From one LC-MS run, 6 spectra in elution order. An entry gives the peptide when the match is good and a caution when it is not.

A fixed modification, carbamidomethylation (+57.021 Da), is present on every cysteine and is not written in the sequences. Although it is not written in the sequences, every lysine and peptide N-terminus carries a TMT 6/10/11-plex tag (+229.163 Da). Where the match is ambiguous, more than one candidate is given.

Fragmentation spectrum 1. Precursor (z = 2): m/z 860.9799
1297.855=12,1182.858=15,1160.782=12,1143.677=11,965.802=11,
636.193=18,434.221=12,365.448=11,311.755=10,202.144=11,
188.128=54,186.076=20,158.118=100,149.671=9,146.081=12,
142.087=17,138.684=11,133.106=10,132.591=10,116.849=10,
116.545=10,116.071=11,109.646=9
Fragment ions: none made
Suggested sequence: unidentified

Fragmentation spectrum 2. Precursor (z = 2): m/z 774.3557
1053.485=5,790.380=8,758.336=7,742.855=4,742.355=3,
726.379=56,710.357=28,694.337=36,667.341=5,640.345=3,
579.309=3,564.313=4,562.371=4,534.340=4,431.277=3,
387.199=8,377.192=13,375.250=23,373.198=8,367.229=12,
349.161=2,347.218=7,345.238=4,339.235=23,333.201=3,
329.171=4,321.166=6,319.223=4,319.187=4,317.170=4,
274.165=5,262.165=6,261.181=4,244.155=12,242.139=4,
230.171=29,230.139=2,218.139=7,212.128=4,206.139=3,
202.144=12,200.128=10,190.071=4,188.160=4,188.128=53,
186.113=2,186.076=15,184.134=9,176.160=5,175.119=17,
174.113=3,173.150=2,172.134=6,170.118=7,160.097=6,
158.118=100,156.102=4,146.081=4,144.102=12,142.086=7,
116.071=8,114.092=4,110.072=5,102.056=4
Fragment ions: 175.119 [y(1)]; 790.380 [y(6)]; 367.229 [b(1)]; 758.336 [b(4)]; 387.199 [y(3)-CH4SO]; 726.379 [y(6)-CH4SO]; 579.309 [b(3)-CH4SO]; 694.337 [b(4)-CH4SO]; 339.235 [a(1)]; 742.355 [p-CH4SO²⁺]; 102.056 [immonium E]; 110.072 [immonium H]; 230.171 [tag ion]; 742.855 [p-CH4SO²⁺ isotope]
Suggested sequence: HM[Oxidation]EDPLEM[Oxidation]ER, fairly confident, 90%

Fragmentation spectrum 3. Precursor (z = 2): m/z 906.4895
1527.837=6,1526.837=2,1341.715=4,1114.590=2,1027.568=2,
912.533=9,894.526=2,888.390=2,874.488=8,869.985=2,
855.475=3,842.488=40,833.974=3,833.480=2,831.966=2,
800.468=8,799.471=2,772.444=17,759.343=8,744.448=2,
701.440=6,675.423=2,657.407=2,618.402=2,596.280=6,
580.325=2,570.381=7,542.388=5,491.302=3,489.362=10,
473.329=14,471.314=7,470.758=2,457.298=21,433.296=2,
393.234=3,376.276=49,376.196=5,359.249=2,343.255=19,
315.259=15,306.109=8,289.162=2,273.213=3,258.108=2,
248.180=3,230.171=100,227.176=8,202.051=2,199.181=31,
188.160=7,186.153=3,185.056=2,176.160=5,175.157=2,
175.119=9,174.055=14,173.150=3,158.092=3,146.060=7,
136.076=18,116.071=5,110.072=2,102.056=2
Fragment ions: 376.276 [y(1)]; 489.362 [y(2)]; 618.402 [y(3)]; 343.255 [b(1)]; 457.298 [b(2)]; 570.381 [b(3)]; 657.407 [b(4)]; 772.444 [b(5)]; 359.249 [y(1)-NH3]; 701.440 [y(4)-CH4SO]; 855.475 [b(6)-CH4SO]; 315.259 [a(1)]; 542.388 [a(3)]; 744.448 [a(5)]; 874.488 [p-CH4SO²⁺]; 102.056 [immonium E]; 230.171 [tag ion]
Suggested sequence: INLSDM[Oxidation]QM[Oxidation]EIK, fairly confident, 85%

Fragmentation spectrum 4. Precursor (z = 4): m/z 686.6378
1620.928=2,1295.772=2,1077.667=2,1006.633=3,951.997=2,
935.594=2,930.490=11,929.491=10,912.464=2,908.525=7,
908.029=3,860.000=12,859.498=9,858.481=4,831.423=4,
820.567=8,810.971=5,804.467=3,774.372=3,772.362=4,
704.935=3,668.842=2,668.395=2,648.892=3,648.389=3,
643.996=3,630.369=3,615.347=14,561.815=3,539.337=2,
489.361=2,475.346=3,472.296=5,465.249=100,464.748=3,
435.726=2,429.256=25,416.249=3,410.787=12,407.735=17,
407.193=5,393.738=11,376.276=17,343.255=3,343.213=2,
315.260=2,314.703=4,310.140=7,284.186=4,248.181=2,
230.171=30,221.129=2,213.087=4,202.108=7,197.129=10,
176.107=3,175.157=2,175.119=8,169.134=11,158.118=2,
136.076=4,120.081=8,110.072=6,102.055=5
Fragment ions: 376.276 [y(1)]; 820.567 [y(3)]; 410.787 [y(3)²⁺]; 935.594 [y(4)]; 1006.633 [y(5)]; 1077.667 [y(6)]; 539.337 [y(6)²⁺]; 1295.772 [y(8)]; 648.389 [y(8)²⁺]; 704.935 [y(9)²⁺]; 1620.928 [y(11)]; 810.971 [y(11)²⁺]; 859.498 [y(12)²⁺]; 908.029 [y(13)²⁺]; 343.255 [b(1)]; 472.296 [b(2)]; 314.703 [b(3)²⁺]; 343.213 [b(4)²⁺]; 407.735 [b(5)²⁺]; 929.491 [b(6)]; 465.249 [b(6)²⁺]; 668.395 [b(4)-NH3]; 912.464 [b(6)-NH3]; 315.260 [a(1)]; 213.087 [internal DP]; 310.140 [internal DPP]; 407.193 [internal DPPP]; 102.055 [immonium E]; 120.081 [immonium F]; 230.171 [tag ion]; 648.892 [y(8)²⁺ isotope]; 860.000 [y(12)²⁺ isotope]; 908.525 [y(13)²⁺ isotope]; 930.490 [b(6) isotope]
Suggested sequence: IERGEDPPPDIFAAADSKK, confident, 99%

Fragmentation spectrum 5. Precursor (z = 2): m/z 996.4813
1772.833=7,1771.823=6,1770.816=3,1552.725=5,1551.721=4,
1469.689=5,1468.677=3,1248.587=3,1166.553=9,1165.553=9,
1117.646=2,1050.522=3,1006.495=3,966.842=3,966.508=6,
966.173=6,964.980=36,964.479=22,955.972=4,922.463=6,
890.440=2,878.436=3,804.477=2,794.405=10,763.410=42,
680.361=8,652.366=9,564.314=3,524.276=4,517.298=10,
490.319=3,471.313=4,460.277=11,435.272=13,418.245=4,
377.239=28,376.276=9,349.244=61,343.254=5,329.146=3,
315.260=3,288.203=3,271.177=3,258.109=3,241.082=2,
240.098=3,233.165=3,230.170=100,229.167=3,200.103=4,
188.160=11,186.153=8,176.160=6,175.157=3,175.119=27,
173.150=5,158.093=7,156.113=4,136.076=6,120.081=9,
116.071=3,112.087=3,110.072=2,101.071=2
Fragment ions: 175.119 [y(1)]; 288.203 [y(2)]; 435.272 [y(3)]; 564.314 [y(4)]; 763.410 [y(6)]; 878.436 [y(7)]; 1006.495 [y(8)]; 1248.587 [y(10)]; 1468.677 [y(12)]; 377.239 [b(1)]; 524.276 [b(2)]; 158.093 [y(1)-NH3]; 271.177 [y(2)-NH3]; 418.245 [y(3)-NH3]; 1551.721 [y(13)-CH4SO]; 460.277 [b(2)-CH4SO]; 517.298 [b(3)-CH4SO]; 680.361 [b(4)-CH4SO]; 794.405 [b(5)-CH4SO]; 922.463 [b(6)-CH4SO]; 1050.522 [b(7)-CH4SO]; 1165.553 [b(8)-CH4SO]; 349.244 [a(1)]; 964.479 [p-CH4SO²⁺]; 329.146 [internal AQE]; 101.071 [immonium Q]; 112.087 [immonium R-NH3]; 120.081 [immonium F]; 136.076 [immonium Y]; 230.170 [tag ion]; 964.980 [p-CH4SO²⁺ isotope]; 1166.553 [b(8)-CH4SO isotope]; 1469.689 [y(12) isotope]; 1552.725 [y(13)-CH4SO isotope]
Suggested sequence: FM[Oxidation]GYNQQDAQEFLR, confident, 99%

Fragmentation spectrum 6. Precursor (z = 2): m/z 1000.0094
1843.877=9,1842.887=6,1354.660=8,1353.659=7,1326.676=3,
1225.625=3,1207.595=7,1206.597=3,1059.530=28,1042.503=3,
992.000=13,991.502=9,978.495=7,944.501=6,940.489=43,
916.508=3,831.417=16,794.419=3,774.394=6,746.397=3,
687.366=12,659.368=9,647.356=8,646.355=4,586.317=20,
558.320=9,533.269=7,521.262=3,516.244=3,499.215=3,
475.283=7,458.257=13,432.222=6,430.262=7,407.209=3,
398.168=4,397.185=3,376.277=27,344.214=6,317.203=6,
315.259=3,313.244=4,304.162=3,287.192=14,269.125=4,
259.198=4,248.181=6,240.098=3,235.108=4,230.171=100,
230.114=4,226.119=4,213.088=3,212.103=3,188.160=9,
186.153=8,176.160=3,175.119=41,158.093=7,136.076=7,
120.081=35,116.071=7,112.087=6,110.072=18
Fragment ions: 175.119 [y(1)]; 304.162 [y(2)]; 432.222 [y(3)]; 533.269 [y(4)]; 646.355 [y(5)]; 940.489 [y(7)]; 1225.625 [y(10)]; 287.192 [b(1)]; 344.214 [b(2)]; 458.257 [b(3)]; 586.317 [b(4)]; 687.366 [b(5)]; 774.394 [b(6)]; 831.417 [b(7)]; 944.501 [b(8)]; 1059.530 [b(9)]; 1206.597 [b(10)]; 1353.659 [b(11)]; 158.093 [y(1)-NH3]; 516.244 [y(4)-NH3]; 1042.503 [b(9)-NH3]; 259.198 [a(1)]; 430.262 [a(3)]; 558.320 [a(4)]; 659.368 [a(5)]; 746.397 [a(6)]; 916.508 [a(8)]; 991.502 [p-NH3²⁺]; 212.103 [internal QT-H2O]; 230.114 [internal QT]; 112.087 [immonium R-NH3]; 120.081 [immonium F]; 230.171 [tag ion]; 992.000 [p-NH3²⁺ isotope]; 1354.660 [b(11) isotope]
Suggested sequence: GGNQTSGIDFFITQER, confident, 99%

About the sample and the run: Organism: Mus musculus. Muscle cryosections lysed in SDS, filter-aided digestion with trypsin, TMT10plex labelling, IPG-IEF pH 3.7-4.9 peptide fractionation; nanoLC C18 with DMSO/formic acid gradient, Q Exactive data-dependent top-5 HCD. Experimental condition: strain: C57BL/6 background; material: tibialis anterior muscle; health: mixed: healthy and Duchenne muscular dystrophy models; multiplexed genotypes: wild type, mdx, mdx52 (3 mice each); fraction: IEF fraction 41. The protease used was trypsin. Fragment spectra were generated by HCD and measured on Q Exactive.